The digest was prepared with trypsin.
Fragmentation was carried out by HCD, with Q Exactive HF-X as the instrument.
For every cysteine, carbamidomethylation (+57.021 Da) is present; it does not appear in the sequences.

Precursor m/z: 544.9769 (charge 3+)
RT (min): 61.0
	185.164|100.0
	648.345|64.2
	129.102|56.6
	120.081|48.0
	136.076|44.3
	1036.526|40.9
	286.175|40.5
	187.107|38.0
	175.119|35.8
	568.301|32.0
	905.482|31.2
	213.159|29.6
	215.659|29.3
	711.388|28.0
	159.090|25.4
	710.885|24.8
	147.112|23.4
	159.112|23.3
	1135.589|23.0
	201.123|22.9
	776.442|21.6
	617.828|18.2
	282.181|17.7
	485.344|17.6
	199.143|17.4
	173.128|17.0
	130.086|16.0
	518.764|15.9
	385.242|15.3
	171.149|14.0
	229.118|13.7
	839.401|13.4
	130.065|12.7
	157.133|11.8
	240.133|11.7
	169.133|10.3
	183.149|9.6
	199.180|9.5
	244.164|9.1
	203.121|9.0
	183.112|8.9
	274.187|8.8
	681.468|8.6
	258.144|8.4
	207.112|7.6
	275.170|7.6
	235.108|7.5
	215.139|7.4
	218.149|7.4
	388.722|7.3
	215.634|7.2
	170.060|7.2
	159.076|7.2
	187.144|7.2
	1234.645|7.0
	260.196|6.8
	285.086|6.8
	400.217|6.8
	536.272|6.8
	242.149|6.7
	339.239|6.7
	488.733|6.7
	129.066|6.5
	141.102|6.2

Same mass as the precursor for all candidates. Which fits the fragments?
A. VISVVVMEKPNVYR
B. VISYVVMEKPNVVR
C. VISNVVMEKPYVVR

Final answer: A, VISVVVMEKPNVYR. Matched b and y ions stand at 13 for A, 4 for B and 4 for C.

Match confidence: 99%
Peak assignments:
* 185.164 = a(2)
* 648.345 = y(5)
* 136.076 = Imm-Y
* 1036.526 = y(8)
* 286.175 = internal SVV
* 187.107 = internal SV
* 175.119 = y(1)
* 568.301 = y(9) 2+
* 905.482 = y(7)
* 213.159 = b(2)
* 711.388 = y(12) 2+ isotope
* 710.885 = y(12) 2+
* 159.112 = internal SV-CO
* 1135.589 = y(9)
* 201.123 = internal IS
* 776.442 = y(6)
* 617.828 = y(10) 2+
* 282.181 = b(3)-H2O
* 199.143 = internal VV
* 173.128 = internal IS-CO
* 518.764 = y(8) 2+
* 385.242 = internal SVVV
* 171.149 = internal VV-CO
* 240.133 = internal EK-H2O
* 183.112 = internal IS-H2O
* 258.144 = internal EK
* 388.722 = y(6) 2+
* 1234.645 = y(10)